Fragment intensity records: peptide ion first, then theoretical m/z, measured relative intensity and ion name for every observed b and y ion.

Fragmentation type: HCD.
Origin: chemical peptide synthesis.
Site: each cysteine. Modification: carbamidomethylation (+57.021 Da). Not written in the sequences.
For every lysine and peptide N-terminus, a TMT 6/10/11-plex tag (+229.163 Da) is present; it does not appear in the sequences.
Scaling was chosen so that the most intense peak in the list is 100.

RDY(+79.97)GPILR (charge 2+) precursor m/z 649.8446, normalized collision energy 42
175.119   100 y1,
288.203   23 y2,
386.271   18 b1,
401.178   14 b4++,
401.287   1 y3,
449.705   30 b5++,
498.340   8 y4,
501.298   15 b2,
506.247   16 b6++,
555.361   9 y5,
562.789   9 b7++,
744.328   3 b3,
798.391   28 y6,
801.349   11 b4,
913.418   12 y7,
1011.486   11 b6,
1124.570   8 b7

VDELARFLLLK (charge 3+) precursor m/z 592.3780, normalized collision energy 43
329.239   19 b1,
376.276   100 y1,
444.266   64 b2,
457.269   19 b6++,
489.360   79 y2,
530.803   4 b7++,
573.308   74 b3,
587.345   14 b8++,
601.913   15 y8++,
602.444   58 y3,
643.887   10 b9++,
666.434   24 y9++,
686.392   65 b4,
700.429   6 b10++,
715.528   27 y4,
723.948   14 y10++,
757.429   28 b5,
862.596   25 y5,
913.530   7 b6,
1286.767   3 b9

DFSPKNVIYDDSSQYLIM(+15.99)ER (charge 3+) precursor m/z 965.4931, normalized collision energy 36
175.119   34 y1,
304.162   11 y2,
345.197   41 b1,
451.197   4 y3,
492.266   18 b2,
517.308   20 b5++,
564.281   4 y4,
574.329   80 b6++,
579.298   37 b3,
623.863   100 b7++,
677.365   4 y5,
680.405   78 b8++,
761.937   23 b9++,
819.451   51 b10++,
840.428   4 y6,
876.964   56 b11++,
920.480   14 b12++,
963.996   15 b13++,
968.487   2 y7,
1028.025   33 b14++,
1033.608   3 b5,
1055.519   4 y8,
1109.557   27 b15++,
1110.064   26 y16++,
1142.551   13 y9,
1147.651   6 b6,
1158.591   5 y17++,
1166.099   17 b16++,
1202.107   1 y18++,
1222.641   5 b17++,
1246.720   4 b7,
1257.578   9 y10,
1275.641   3 y19++,
1372.605   4 y11,
1535.668   7 y12,
1648.752   4 y13,
1752.921   1 b11

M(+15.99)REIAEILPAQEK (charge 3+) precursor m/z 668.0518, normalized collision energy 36
317.192   3 y3++,
331.678   2 b3++,
376.276   22 y1,
401.237   33 y5++,
423.739   2 b5++,
457.779   4 y6++,
488.260   39 b6++,
505.318   24 y2,
544.802   29 b7++,
601.344   21 b8++,
633.377   30 y3,
649.871   2 b9++,
685.389   2 b10++,
704.414   30 y4,
801.467   100 y5,
813.475   2 y12++,
914.551   8 y6,
975.513   13 b6,
1027.635   2 y7,
1088.597   11 b7,
1201.681   9 b8

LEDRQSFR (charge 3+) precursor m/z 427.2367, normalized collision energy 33
175.119   47 y1,
322.187   6 y2,
343.254   26 b1,
347.193   76 y5++,
372.216   23 b4++,
404.707   100 y6++,
409.219   29 y3,
436.245   9 b5++,
469.228   6 y7++,
472.297   52 b2,
479.761   33 b6++,
537.278   23 y4,
553.296   27 b7++,
587.324   33 b3,
743.425   3 b4

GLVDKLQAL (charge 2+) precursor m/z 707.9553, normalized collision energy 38
132.102   1 y1,
203.139   1 y2,
287.192   13 b1,
331.198   1 y3,
400.276   20 b2,
401.273   3 y5++,
486.318   27 b5++,
499.344   15 b3,
542.860   37 b6++,
606.889   100 b7++,
614.371   63 b4,
642.408   43 b8++,
801.540   32 y5,
916.567   10 y6,
971.629   3 b5,
1015.635   9 y7,
1084.713   2 b6,
1128.719   6 y8

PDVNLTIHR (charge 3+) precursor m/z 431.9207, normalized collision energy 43
156.593   3 y2++,
175.119   34 y1,
213.135   1 y3++,
312.178   17 y2,
425.262   17 y3,
442.250   100 b2,
526.310   16 y4,
541.318   17 b3,
639.394   3 y5,
655.361   18 b4

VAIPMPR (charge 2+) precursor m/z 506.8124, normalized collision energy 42
175.119   24 y1,
272.172   19 y2,
329.239   24 b1,
400.276   60 b2,
403.212   2 y3,
500.265   27 y4,
513.360   100 b3,
610.413   5 b4,
613.349   6 y5,
684.386   18 y6,
741.453   10 b5

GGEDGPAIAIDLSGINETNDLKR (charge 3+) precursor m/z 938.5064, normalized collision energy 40
175.119   22 y1,
266.692   1 y2++,
287.192   7 b1,
323.234   18 y3++,
344.213   6 b2,
380.748   2 y4++,
437.769   1 y5++,
473.256   15 b3,
488.293   3 y6++,
532.377   4 y2,
552.814   2 y7++,
588.283   80 b4,
609.836   4 y8++,
645.304   73 b5,
645.461   26 y3,
666.378   2 y9++,
694.888   4 y10++,
738.404   3 y11++,
742.357   11 b6,
760.488   3 y4,
794.946   6 y12++,
813.394   100 b7,
852.460   1 y13++,
874.531   3 y5,
926.478   26 b8,
944.521   2 y15++,
975.578   8 y6,
997.515   21 b9,
1104.621   4 y7,
1110.599   3 b10,
1218.664   8 y8,
1225.626   10 b11,
1331.748   2 y9,
1388.770   6 y10,
1475.802   7 y11,
1588.886   3 y12,
1703.913   3 y13,
1816.997   1 y14,
1888.034   1 y15

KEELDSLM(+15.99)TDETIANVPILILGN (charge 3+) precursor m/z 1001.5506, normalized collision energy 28
133.061   6 y1,
190.082   6 y2,
303.166   14 y3,
416.250   6 y4,
529.334   4 y5,
537.316   2 b5++,
637.374   2 b7++,
710.892   4 b8++,
739.471   15 y7,
761.415   2 b9++,
818.929   6 b10++,
883.450   12 b11++,
933.974   19 b12++,
990.516   22 b13++,
1026.035   20 b14++,
1073.624   5 b5,
1083.056   44 b15++,
1132.590   100 b16++,
1237.659   7 b18++,
1294.201   8 b19++,
1350.743   3 b20++

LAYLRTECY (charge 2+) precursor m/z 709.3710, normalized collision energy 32
182.081   9 y1,
342.112   39 y2,
343.254   45 b1,
414.291   32 b2,
423.774   28 b5++,
474.297   6 b6++,
538.819   67 b7++,
572.202   3 y4,
577.355   43 b3,
618.834   31 b8++,
690.439   38 b4,
728.303   11 y5,
841.387   22 y6,
846.540   3 b5,
1004.451   35 y7,
1075.488   100 y8

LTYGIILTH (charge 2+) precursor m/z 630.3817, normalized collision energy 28
156.077   100 y1,
257.124   43 y2,
343.254   4 b1,
370.208   13 y3,
444.302   2 b2,
483.293   4 y4,
607.365   3 b3,
664.387   13 b4,
777.471   52 b5,
890.555   69 b6,
917.509   3 y8,
1003.639   64 b7,
1104.687   67 b8

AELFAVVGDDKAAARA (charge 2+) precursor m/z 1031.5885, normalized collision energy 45
246.156   5 y2,
301.207   44 b1,
317.193   5 y3,
388.230   7 y4,
430.250   100 b2,
459.267   6 y5,
543.334   40 b3,
690.402   33 b4,
760.425   2 y13++,
761.440   23 b5,
816.525   29 y6,
860.508   14 b6,
931.552   15 y7,
959.576   2 b7,
1103.601   3 y9,
1131.625   2 b9,
1202.669   2 y10,
1246.652   1 b10,
1301.737   3 y11,
1372.775   3 y12,
1519.843   2 y13

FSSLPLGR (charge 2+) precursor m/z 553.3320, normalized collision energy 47
175.119   60 y1,
232.140   13 y2,
345.224   3 y3,
377.239   21 b1,
442.277   33 y4,
464.271   34 b2,
551.303   100 b3,
555.361   7 y5,
642.393   7 y6,
664.387   52 b4,
729.425   13 y7,
761.440   2 b5